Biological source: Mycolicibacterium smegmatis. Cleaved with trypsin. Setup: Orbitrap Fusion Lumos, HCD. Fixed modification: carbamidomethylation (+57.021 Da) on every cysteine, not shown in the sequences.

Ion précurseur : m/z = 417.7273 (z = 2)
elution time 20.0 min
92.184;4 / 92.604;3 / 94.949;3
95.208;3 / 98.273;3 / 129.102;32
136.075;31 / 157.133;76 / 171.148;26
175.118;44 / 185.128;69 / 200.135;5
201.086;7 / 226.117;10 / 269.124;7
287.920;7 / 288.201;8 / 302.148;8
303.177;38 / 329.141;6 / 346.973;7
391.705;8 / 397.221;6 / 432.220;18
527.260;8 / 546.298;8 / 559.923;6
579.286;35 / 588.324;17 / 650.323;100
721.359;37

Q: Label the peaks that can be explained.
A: a2 at 157.133 | y1 at 175.118 | b2 at 185.128 | y2 at 303.177 | y3 at 432.220 | y4 at 579.286 | y5 at 650.323 | y6 at 721.359

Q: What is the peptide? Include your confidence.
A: LAAFEQR [0.99]

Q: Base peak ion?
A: The ion at m/z 650.323 is y5, corresponding to the last 5 residues (AFEQR), charge 1+.

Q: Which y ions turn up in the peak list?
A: y1, y2, y3, y4, y5 and y6.

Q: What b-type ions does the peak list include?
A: b2.

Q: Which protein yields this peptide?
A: Polyketide synthase PKS13 (pks13, I7FMV0), residues 1148 to 1154; the same sequence is also encoded elsewhere (other genes: 1).